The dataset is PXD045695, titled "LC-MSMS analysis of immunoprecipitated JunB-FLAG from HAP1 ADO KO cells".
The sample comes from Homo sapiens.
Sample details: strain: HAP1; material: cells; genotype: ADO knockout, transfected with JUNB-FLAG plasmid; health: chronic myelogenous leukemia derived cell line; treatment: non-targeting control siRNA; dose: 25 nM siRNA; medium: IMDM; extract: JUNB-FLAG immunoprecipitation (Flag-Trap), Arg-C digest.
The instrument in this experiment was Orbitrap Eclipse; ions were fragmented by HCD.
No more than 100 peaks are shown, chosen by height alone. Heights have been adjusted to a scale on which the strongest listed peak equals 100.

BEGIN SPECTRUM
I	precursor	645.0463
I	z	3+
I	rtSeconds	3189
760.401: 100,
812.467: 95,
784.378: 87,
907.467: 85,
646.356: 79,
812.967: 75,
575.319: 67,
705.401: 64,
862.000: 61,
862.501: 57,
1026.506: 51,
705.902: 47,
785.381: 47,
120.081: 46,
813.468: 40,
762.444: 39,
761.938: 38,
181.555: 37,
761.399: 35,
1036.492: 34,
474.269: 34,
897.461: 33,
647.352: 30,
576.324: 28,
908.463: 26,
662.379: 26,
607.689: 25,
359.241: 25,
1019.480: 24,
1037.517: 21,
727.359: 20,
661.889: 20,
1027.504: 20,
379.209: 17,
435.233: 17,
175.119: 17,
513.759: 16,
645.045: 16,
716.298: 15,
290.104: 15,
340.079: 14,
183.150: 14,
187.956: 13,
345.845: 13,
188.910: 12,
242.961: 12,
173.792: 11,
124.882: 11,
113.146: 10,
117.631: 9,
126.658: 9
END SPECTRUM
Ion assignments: y(1) = 175.119 | y(3) = 359.241 | y(13)++ = 661.889 | y(14)++ = 705.401 | y(15)++ = 761.938 | y(16)++ = 812.467 | y(17)++ = 862.000 | a(2) = 183.150 | precursor+++ = 645.045 | y(14)++ M+1 = 705.902 | y(15)++ M+1 = 762.444 | y(16)++ M+1 = 812.967 | y(16)++ M+2 = 813.468 | y(17)++ M+1 = 862.501
Best candidate: LPVTLSSAGPVAPRDLIAR
Estimated probability: 90%
PTMs: none
Error: +0.7 ppm
Share of listed intensity explained: 34%
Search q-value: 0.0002
From protein: Paladin (PALD1, Q9ULE6)
Location: 463-481
Species: Homo sapiens
Order not shown by the fragments: L1-P2, S7-L16, I17-A18
Further peaks fit a co-eluting peptide: IQHGSGFGIEFNATDALR (3+), giving b(3) = 379.209 | y(4) = 474.269 | y(5) = 575.319 | y(6) = 646.356 | b(7) = 727.359 | y(7) = 760.401 | b(8) = 784.378 | b(9) = 897.461 | y(8) = 907.467 | b(10) = 1026.506